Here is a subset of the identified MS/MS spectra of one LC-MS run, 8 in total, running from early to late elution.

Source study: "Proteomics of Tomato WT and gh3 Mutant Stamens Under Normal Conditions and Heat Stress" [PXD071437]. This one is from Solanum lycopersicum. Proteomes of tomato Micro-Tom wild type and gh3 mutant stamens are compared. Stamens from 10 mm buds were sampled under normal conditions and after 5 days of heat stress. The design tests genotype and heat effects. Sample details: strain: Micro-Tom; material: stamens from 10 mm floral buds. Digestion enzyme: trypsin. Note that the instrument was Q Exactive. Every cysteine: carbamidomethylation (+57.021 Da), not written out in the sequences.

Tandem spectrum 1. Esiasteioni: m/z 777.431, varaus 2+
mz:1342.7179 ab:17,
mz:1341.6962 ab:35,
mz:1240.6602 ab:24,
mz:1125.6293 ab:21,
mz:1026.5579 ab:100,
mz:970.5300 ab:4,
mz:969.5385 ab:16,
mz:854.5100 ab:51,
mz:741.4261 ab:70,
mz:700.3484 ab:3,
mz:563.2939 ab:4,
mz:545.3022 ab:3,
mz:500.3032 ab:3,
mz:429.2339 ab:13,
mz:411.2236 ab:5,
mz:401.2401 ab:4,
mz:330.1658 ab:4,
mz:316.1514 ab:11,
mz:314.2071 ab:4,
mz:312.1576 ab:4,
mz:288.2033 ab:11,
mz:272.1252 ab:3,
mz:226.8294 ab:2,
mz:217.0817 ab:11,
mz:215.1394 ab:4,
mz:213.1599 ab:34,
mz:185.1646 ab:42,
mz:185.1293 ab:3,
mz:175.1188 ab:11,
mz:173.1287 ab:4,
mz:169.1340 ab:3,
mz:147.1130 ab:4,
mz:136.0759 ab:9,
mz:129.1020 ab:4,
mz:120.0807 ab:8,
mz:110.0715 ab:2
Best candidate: VLTDVGDLPVQELR, near certain, 99%
Cleavages seen: 10 of 13
Fragment assignments: 1026.56 -> y(9), 741.43 -> y(6), 854.51 -> y(7), 185.16 -> a(2), 1341.70 -> y(12), 213.16 -> b(2), 1240.66 -> y(11), 1125.63 -> y(10), 969.54 -> y(8), 429.23 -> b(4), 316.15 -> TDV internal, 175.12 -> y(1), 288.20 -> y(2), 217.08 -> TD internal, 411.22 -> b(4)-H2O, 215.14 -> LT internal, 330.17 -> LTD internal, 401.24 -> a(4), 312.16 -> LTD-H2O internal, 314.21 -> b(3), 700.35 -> b(7), 272.13 -> DVG internal, 545.30 -> y(4)

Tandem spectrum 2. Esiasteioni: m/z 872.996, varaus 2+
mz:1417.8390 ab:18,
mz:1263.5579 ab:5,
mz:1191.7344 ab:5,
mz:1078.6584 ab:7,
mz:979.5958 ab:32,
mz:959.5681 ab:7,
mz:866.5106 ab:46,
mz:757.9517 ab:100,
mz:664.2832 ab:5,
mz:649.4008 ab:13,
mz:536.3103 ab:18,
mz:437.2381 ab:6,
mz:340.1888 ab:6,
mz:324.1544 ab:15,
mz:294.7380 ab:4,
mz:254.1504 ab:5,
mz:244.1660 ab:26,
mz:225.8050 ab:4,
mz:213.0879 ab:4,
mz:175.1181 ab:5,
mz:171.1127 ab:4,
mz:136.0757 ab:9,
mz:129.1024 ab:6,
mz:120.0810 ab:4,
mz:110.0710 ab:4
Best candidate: ETPPELVLPVNIQAPK, very likely, 90%
Cleavages seen: 6 of 15
Fragment assignments: 757.95 -> y(14)++, 866.51 -> y(8), 979.60 -> y(9), 244.17 -> y(2), 1417.84 -> y(13), 536.31 -> PPELV internal, 324.15 -> PPE internal, 1078.66 -> y(10), 129.10 -> y(1)-H2O, 340.19 -> PEL internal, 437.24 -> PPEL internal, 213.09 -> b(2)-H2O

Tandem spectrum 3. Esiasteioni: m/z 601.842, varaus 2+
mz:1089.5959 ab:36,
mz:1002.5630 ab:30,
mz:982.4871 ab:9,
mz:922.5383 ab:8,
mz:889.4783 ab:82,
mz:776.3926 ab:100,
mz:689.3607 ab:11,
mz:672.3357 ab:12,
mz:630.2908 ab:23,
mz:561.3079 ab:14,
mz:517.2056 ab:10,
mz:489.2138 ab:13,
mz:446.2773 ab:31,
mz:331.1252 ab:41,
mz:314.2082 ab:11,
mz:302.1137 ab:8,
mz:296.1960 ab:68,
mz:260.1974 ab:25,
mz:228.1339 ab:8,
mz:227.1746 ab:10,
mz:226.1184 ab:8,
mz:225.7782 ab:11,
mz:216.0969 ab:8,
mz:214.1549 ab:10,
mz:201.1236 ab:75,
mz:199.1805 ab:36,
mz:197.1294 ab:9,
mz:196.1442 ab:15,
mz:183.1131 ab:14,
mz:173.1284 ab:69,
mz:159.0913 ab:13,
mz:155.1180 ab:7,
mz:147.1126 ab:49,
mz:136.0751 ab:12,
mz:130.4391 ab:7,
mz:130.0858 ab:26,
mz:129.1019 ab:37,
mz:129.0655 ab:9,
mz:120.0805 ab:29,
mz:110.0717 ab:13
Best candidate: LSLLSQDWLK, near certain, 99%
Cleavages seen: 9 of 9
Fragment assignments: 776.39 -> y(6), 889.48 -> y(7), 201.12 -> b(2), 173.13 -> a(2), 296.20 -> b(3)-H2O, 147.11 -> y(1), 331.13 -> SQD internal, 129.10 -> y(1)-H2O, 1089.60 -> y(9), 199.18 -> LL-CO internal, 446.28 -> y(3), 1002.56 -> y(8), 130.09 -> y(1)-NH3, 260.20 -> y(2), 183.11 -> b(2)-H2O, 561.31 -> y(4), 159.09 -> imm(W), 672.34 -> y(5)-NH3, 689.36 -> y(5), 314.21 -> b(3), 227.17 -> LL internal, 517.21 -> SQDW internal, 302.11 -> DW internal, 216.10 -> SQ internal

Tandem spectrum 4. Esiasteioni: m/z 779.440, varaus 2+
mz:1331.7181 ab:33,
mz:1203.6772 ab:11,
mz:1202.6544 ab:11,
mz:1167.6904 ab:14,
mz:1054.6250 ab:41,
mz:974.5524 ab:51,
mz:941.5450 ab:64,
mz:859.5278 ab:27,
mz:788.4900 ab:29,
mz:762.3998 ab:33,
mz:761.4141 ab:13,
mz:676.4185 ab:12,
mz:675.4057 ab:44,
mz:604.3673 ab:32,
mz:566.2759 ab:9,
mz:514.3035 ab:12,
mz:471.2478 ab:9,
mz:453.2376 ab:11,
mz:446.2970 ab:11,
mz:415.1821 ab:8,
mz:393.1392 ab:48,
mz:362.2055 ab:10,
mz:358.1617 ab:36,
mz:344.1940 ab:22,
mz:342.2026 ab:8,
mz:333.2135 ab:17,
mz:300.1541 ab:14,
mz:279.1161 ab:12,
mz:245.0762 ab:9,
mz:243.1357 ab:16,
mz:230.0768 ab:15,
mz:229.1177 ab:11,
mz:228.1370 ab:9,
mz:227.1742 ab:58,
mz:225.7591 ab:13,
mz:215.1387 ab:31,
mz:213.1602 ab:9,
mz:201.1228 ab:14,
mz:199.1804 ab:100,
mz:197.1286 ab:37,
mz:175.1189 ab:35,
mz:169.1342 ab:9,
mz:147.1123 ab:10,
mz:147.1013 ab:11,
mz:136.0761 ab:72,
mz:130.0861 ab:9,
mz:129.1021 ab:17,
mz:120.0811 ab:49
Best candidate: LLEDLDALAGTISVK, near certain, 99%
Cleavages seen: 11 of 14
Fragment assignments: 199.18 -> a(2), 227.17 -> b(2), 974.55 -> y(10), 675.41 -> y(7), 358.16 -> LED internal, 1331.72 -> y(13), 604.37 -> y(6), 788.49 -> y(8), 859.53 -> y(9), 333.21 -> y(3), 129.10 -> y(1)-H2O, 300.15 -> LDA internal, 1202.65 -> y(12), 453.24 -> b(4)-H2O, 446.30 -> y(4), 147.11 -> y(1), 130.09 -> y(1)-NH3, 471.25 -> b(4), 415.18 -> DLDA internal

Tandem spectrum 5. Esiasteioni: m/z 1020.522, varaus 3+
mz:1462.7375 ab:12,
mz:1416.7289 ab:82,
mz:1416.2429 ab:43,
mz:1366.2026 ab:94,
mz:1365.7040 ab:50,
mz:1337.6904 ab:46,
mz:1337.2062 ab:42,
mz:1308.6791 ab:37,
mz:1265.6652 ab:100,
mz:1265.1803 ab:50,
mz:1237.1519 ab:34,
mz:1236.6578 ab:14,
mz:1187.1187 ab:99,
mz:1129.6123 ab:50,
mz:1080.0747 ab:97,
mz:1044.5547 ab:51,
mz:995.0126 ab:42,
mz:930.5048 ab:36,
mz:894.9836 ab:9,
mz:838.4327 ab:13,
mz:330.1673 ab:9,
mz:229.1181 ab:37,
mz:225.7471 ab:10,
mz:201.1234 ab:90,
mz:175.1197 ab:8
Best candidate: DITGGSGVDVAVEALGRPQTFLQCVQSVR, near certain, 99%
Cleavages seen: 17 of 28
Fragment assignments: 1187.12 -> y(21)++, 1080.07 -> y(19)++, 201.12 -> a(2), 1044.55 -> y(18)++, 1265.18 -> y(23)++, 1129.61 -> y(20)++, 1365.70 -> y(11), 1416.24 -> y(27)++, 995.01 -> y(17)++, 1337.21 -> y(25)++, 229.12 -> b(2), 1308.68 -> y(24)++, 930.50 -> y(16)++, 1237.15 -> y(22)++ isotope, 1236.66 -> y(22)++, 838.43 -> y(14)++, 1462.74 -> y(12), 894.98 -> y(15)++, 330.17 -> b(3), 175.12 -> y(1)

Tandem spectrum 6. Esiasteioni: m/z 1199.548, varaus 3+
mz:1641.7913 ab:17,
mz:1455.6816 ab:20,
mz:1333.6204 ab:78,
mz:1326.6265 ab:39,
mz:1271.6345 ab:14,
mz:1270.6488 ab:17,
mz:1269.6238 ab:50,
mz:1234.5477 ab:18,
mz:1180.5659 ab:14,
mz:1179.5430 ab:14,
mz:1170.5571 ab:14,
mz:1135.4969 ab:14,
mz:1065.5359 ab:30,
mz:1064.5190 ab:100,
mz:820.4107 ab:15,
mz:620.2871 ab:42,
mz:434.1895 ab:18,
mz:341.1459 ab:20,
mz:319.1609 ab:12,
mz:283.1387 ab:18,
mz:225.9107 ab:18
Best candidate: VVSFVGM[Oxidation]HM[Oxidation]DVVPANPDQWEFDPFSLSVDGDK, very likely, 90%
Cleavages seen: 11 of 31
Fragment assignments: 1064.52 -> y(10), 1333.62 -> b(12), 1269.62 -> b(12)-CH4SO, 620.29 -> y(6), 1326.63 -> y(12), 1455.68 -> y(13), 341.15 -> PDQ internal, 1234.55 -> b(11), 434.19 -> y(4), 283.14 -> PAN internal, 820.41 -> y(8), 1179.54 -> y(11), 1135.50 -> b(10), 1170.56 -> b(11)-CH4SO, 319.16 -> y(3)

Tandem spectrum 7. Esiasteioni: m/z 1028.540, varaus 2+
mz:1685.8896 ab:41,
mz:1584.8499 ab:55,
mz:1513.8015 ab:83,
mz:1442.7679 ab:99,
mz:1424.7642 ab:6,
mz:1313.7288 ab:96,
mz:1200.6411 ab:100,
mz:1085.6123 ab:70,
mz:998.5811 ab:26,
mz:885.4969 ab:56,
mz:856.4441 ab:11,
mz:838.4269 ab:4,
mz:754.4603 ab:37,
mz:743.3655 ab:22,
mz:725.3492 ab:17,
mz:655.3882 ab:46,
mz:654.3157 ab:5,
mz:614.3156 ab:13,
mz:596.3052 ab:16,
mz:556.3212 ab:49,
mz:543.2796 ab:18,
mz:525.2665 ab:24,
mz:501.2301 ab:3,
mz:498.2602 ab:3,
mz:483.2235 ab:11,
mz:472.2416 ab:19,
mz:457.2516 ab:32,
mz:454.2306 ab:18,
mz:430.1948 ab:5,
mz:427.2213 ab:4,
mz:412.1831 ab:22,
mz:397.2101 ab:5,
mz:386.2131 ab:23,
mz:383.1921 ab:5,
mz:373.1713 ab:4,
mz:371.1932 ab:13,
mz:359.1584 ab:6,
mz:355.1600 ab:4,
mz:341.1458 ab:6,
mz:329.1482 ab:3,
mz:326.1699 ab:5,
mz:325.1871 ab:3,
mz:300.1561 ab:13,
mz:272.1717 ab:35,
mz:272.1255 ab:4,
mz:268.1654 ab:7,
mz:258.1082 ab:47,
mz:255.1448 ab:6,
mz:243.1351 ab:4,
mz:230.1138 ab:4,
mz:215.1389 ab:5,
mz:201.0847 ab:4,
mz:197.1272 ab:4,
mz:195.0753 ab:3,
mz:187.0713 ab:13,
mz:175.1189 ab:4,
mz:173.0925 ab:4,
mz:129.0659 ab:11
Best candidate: AGELTAAELDSLMVVVANPR, near certain, 99%
Cleavages seen: 18 of 19
Fragment assignments: 1200.64 -> y(11), 1442.77 -> y(13), 1313.73 -> y(12), 1513.80 -> y(14), 1085.61 -> y(10), 885.50 -> y(8), 1584.85 -> y(15), 556.32 -> y(5), 258.11 -> b(3), 655.39 -> y(6), 1685.89 -> y(16), 754.46 -> y(7), 272.17 -> y(2), 457.25 -> y(4), 998.58 -> y(9), 525.27 -> b(6)-H2O, 386.21 -> y(3), 472.24 -> b(5), 454.23 -> b(5)-H2O, 543.28 -> b(6), 725.35 -> b(8)-H2O, 596.31 -> b(7)-H2O, 614.32 -> b(7), 371.19 -> b(4), 300.16 -> GEL internal, 187.07 -> GE internal, 129.07 -> b(2), 856.44 -> b(9), 255.14 -> y(2)-NH3, 1424.76 -> y(13)-H2O, 215.14 -> LT internal, 175.12 -> y(1), 373.17 -> TAAE internal, 243.14 -> EL internal, 230.11 -> a(3), 838.43 -> b(9)-H2O, 272.13 -> AAE internal, 173.09 -> TA internal, 197.13 -> LT-H2O internal

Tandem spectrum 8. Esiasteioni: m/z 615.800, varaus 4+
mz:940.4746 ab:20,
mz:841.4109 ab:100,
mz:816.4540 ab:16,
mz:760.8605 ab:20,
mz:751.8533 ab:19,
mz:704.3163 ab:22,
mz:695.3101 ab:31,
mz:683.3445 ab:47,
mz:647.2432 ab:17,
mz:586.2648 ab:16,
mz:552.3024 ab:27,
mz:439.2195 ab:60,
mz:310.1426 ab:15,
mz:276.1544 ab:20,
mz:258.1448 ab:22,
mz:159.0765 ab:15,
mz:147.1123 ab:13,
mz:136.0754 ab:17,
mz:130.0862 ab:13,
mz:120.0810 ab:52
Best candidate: EDRDMKPETFASLVSAMLYEK, very likely, 90%
Cleavages seen: 9 of 20
Fragment assignments: 841.41 -> y(7), 439.22 -> y(3), 120.08 -> imm(F), 683.34 -> y(5), 695.31 -> b(12)-H2O++, 552.30 -> y(4), 704.32 -> b(12)++, 258.14 -> y(2)-H2O, 760.86 -> b(13)++, 940.47 -> y(8), 276.15 -> y(2), 751.85 -> b(13)-H2O++, 136.08 -> imm(Y), 647.24 -> b(5), 159.08 -> AS internal, 147.11 -> y(1), 130.09 -> y(1)-NH3